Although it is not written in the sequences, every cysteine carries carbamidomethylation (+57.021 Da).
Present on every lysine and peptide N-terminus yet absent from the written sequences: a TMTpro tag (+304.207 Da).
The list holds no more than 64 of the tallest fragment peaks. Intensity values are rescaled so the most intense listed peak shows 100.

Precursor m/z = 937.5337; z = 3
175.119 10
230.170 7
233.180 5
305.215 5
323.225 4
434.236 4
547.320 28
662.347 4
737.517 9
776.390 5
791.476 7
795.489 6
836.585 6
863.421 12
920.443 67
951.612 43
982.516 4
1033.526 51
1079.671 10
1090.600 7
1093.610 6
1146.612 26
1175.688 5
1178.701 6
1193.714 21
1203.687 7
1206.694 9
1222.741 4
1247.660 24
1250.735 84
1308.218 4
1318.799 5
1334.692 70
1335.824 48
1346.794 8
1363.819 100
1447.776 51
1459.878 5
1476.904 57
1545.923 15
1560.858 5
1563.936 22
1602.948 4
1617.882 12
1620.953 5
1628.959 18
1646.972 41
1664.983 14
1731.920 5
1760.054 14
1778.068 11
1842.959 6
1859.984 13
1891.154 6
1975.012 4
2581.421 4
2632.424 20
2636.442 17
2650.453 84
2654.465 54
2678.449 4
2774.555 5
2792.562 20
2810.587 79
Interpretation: KVDQNGIISTLLGSNDLTSAR
Certainty: confident
Lower-ranked matches: none close
Chemical formula: C108[13C]14H210N30[15N]4O40
Calculated mass: 2809.5795 Da
Mass error: -0.1 ppm
Explained intensity: 76%
Bond coverage: 18 of 20
Source protein: Teneurin transmembrane protein 3 (Tenm3, A0ABK0M886)
Location: 1328-1348
Organism: Rattus norvegicus
Precursor neutral mass: 2809.579 Da
Order not shown by the fragments: T18-A20
Matched peaks: 175.12 y1, 305.22 intact tag, 434.24 y4, 547.32 y5, 662.35 y6, 737.52 b1, 776.39 y7, 836.59 b2, 863.42 y8, 920.44 y9, 951.61 b3, 1033.53 y10, 1079.67 b4, 1146.61 y11, 1193.71 b5, 1222.74 a6, 1247.66 y12, 1250.74 b6, 1334.69 y13, 1335.82 a7, 1346.79 b7-NH3, 1363.82 b7, 1447.78 y14, 1459.88 b8-NH3, 1476.90 b8, 1545.92 b9-H2O, 1560.86 y15, 1563.94 b9, 1617.88 y16, 1646.97 b10-H2O, 1664.98 b10, 1731.92 y17, 1760.05 b11-H2O, 1778.07 b11, 1842.96 y18-NH3, 1859.98 y18, 1891.15 b12, 1975.01 y19, 2810.59 precursor

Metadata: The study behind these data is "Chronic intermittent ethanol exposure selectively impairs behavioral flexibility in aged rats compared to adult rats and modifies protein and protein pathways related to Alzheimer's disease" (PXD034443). In terms of species, the sample is from Rattus norvegicus. Sample conditions: material: hippocampus; time: aged (70 weeks old at start); tmt mix: ethanol gavage and water gavage rats; fraction: 5. Protease for the digest: trypsin. MS instrument: Q Exactive HF.